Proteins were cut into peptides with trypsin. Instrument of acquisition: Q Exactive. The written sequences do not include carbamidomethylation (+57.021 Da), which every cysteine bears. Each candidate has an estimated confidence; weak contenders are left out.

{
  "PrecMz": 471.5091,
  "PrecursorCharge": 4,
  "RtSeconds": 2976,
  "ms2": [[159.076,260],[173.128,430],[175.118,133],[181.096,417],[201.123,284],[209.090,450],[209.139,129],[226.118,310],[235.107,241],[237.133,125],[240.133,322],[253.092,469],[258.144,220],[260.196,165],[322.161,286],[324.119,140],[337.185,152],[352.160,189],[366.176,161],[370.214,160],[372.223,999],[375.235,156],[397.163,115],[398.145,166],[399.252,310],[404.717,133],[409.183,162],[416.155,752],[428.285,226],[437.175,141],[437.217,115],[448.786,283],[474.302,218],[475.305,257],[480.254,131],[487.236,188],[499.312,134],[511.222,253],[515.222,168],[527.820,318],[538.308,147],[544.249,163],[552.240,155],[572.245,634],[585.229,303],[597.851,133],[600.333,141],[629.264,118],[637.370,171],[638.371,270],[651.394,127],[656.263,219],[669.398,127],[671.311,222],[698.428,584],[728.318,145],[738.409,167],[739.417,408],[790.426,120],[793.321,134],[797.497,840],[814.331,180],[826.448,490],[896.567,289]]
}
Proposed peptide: YDHVGVGTGTVVNRPAIK - 99%
Modified residues: none
Precursor error: +0.6 ppm
Matched intensity: 38%
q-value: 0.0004
Neutral mass: 1882.007 Da
Residues whose order the peaks leave open: Y1-H3, G7-T8, N13-R14, P15-A16, I17-K18
Annotation:
260.196 → y2 +IK
428.285 → y4 +PA
698.428 → y6 +NR
797.497 → y7 +V
399.252 → y7^2
896.567 → y8 +V
448.786 → y8^2
499.312 → y9^2 +T
527.820 → y10^2 +G
416.155 → b3 +YDH
515.222 → b4 +V
572.245 → b5 +G
671.311 → b6 +V
597.851 → y12-18^2
398.145 → b3-18
544.249 → a5
240.133 → int(VGT-18)
258.144 → int(VGT)
352.160 → int(DHV)
409.183 → int(DHVG)